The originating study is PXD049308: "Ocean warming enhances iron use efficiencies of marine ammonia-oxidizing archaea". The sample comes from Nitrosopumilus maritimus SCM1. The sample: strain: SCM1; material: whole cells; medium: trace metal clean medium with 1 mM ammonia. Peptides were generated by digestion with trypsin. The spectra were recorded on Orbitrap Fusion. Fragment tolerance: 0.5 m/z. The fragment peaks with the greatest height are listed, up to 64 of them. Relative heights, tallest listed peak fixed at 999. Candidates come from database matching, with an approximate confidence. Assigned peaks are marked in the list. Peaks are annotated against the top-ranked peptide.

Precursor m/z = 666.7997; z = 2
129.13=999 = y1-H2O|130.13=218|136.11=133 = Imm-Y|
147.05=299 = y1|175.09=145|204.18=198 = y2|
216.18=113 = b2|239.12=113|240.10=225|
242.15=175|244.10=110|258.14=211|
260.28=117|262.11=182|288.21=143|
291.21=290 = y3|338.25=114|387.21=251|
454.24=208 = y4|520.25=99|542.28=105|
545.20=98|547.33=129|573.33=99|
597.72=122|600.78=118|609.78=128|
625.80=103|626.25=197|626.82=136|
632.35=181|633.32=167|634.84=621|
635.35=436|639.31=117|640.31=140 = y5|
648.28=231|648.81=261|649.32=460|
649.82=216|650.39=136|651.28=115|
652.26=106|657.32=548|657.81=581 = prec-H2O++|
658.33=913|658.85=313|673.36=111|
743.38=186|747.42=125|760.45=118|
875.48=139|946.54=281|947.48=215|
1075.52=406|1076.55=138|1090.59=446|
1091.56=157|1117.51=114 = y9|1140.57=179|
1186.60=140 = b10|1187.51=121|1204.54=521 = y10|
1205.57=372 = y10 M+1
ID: KSENM(ox)SWYSGK, 95%
Modified residues: oxidation on M5
Elemental formula: C57H85N15O20S
Theoretical neutral mass: 1331.5816 Da
Explained intensity: 28%
Backbone bonds with an ion: 7 of 10
From protein: Elongation factor 1-alpha (tuf, A9A3J8)
Location: 202-212
Measured neutral mass: 1331.585 Da
Order not shown by the fragments: E3-S6